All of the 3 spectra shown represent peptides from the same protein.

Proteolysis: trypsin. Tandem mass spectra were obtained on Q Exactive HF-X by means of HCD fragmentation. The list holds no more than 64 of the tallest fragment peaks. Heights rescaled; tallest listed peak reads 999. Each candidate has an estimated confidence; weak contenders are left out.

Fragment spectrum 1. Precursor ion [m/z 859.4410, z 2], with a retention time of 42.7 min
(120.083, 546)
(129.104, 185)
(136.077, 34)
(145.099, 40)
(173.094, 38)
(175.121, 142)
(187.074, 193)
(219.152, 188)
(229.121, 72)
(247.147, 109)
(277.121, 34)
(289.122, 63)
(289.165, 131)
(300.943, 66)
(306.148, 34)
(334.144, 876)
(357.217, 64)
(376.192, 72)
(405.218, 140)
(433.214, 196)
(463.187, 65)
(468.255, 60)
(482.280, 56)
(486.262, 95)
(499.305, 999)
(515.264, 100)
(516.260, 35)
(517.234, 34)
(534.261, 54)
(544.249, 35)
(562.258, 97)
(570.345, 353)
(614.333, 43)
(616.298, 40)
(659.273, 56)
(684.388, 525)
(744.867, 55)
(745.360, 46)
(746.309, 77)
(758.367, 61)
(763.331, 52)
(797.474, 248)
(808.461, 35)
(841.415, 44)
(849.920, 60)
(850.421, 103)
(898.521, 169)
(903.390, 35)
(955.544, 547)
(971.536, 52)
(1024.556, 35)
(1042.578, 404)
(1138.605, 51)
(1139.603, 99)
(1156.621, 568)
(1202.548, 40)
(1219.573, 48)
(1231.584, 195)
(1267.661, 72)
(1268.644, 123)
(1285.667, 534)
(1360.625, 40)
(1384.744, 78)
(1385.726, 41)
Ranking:
1. GEFVENSGTINAPINR - 99%
Ion assignments: 120.08 (Imm-F) | 175.12 (y1) | 187.07 (b2) | 219.15 (internal FV-28) | 229.12 (internal VE) | 247.15 (internal FV) | 277.12 (internal EF) | 289.17 (y2) | 306.15 (a3) | 334.14 (b3) | 376.19 (internal EFV) | 405.22 (a4) | 433.21 (b4) | 482.28 (y4-17) | 499.31 (y4) | 534.26 (a5) | 544.25 (b5-18) | 562.26 (b5) | 570.35 (y5) | 659.27 (b6-17) | 684.39 (y6) | 746.31 (b7-17) | 763.33 (b7) | 797.47 (y7) | 898.52 (y8) | 903.39 (b9-18) | 955.54 (y9) | 1042.58 (y10) | 1138.61 (y11-18) | 1139.60 (y11-17) | 1156.62 (y11) | 1202.55 (b12-17) | 1219.57 (b12) | 1267.66 (y12-18) | 1268.64 (y12-17) | 1285.67 (y12) | 1384.74 (y13)

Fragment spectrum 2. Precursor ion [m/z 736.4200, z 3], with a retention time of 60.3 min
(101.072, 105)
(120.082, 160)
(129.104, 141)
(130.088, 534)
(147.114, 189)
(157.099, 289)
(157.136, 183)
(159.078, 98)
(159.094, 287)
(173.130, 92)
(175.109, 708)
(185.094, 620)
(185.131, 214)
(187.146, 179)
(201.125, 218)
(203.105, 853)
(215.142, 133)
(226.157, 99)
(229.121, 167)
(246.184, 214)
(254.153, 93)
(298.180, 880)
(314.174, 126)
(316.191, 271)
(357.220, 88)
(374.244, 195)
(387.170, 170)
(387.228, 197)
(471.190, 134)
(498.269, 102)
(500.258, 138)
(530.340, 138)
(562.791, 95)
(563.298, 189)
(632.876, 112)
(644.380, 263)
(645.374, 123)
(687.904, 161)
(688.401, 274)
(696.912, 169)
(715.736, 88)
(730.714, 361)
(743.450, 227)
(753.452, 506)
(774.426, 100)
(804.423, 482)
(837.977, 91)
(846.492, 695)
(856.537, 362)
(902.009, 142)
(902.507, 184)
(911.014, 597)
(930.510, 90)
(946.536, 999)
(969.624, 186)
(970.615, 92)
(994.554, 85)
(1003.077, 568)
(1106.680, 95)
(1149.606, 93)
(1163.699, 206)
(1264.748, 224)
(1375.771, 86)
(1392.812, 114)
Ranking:
1. TTLAEWLQTGHILVNGVQVK - 99%
Ion assignments: 101.07 (Imm-Q) | 129.10 (y1-18) | 130.09 (y1-17) | 147.11 (y1) | 157.10 (internal GV) | 157.14 (internal LA-28) | 159.08 (internal TG) | 159.09 (Imm-W) | 175.11 (a2) | 185.09 (b2-18) | 185.13 (internal LA) | 187.15 (internal TL-28) | 203.11 (b2) | 215.14 (internal TL) | 246.18 (y2) | 298.18 (b3-18) | 314.17 (internal LAE) | 316.19 (b3) | 357.22 (y3-17) | 374.24 (y3) | 387.17 (internal AEW) | 387.23 (b4) | 500.26 (internal LAEW) | 530.34 (y5) | 632.88 (y12^2+) | 644.38 (y6) | 687.90 (y13-18^2+) | 688.40 (y13-17^2+) | 696.91 (y13^2+) | 743.45 (y7) | 753.45 (y14^2+) | 837.98 (y15-17^2+) | 846.49 (y15^2+) | 856.54 (y8) | 902.01 (y16-18^2+) | 902.51 (y16-17^2+) | 911.01 (y16^2+) | 946.54 (y17^2+) | 969.62 (y9) | 994.55 (y18-17^2+) | 1003.08 (y18^2+) | 1106.68 (y10) | 1163.70 (y11) | 1264.75 (y12) | 1375.77 (y13-17) | 1392.81 (y13)

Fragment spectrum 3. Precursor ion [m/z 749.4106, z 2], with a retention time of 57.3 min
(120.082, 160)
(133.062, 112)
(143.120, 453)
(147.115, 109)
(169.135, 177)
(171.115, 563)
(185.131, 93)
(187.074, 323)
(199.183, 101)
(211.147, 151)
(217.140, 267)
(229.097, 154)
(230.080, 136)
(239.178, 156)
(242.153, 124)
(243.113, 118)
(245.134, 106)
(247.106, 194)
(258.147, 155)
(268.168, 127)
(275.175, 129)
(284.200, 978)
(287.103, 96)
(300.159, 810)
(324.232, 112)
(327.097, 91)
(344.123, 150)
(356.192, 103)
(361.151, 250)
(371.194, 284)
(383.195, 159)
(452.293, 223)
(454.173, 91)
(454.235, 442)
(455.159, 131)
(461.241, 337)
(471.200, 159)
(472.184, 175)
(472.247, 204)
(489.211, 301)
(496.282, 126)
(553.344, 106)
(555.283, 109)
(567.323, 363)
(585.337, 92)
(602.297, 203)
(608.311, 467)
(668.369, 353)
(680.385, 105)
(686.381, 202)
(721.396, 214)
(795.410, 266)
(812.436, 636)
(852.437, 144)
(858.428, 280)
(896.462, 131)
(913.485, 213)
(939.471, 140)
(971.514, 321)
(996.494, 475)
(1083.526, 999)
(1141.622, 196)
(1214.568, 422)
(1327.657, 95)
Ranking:
1. DALATLTPIIQNNN - 99%
Ion assignments: 133.06 (y1) | 187.07 (b2) | 229.10 (y2-18) | 230.08 (y2-17) | 247.11 (y2) | 300.16 (b3) | 324.23 (internal PII) | 344.12 (y3-17) | 361.15 (y3) | 371.19 (b4) | 452.29 (internal PIIQ) | 454.24 (b5-18) | 471.20 (y4-18) | 472.18 (y4-17) | 472.25 (b5) | 489.21 (y4) | 567.32 (b6-18) | 585.34 (b6) | 602.30 (y5) | 668.37 (b7-18) | 680.39 (internal PIIQNN) | 686.38 (b7) | 795.41 (y7-17) | 812.44 (y7) | 896.46 (y8-17) | 913.49 (y8)
Likely also present: GILMSGSMIFGEQK [z=2] - 147.12 (y1) | 171.12 (b2) | 275.18 (y2) | 284.20 (b3) | 461.24 (y4) | 608.31 (y5) | 721.40 (y6) | 852.44 (y7) | 939.47 (y8) | 996.49 (y9) | 1083.53 (y10) | 1214.57 (y11) | 1327.66 (y12)

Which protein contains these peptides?
Pseudouridine synthase (C122C_0330, A0A9Q3SXQ6, Leuconostoc gasicomitatum).

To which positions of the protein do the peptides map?
TTLAEWLQTGHILVNGVQVK (30-49), GEFVENSGTINAPINR (174-189), DALATLTPIIQNNN (295-308).

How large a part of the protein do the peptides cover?
Residue count: 50 covered of 308 total (16%).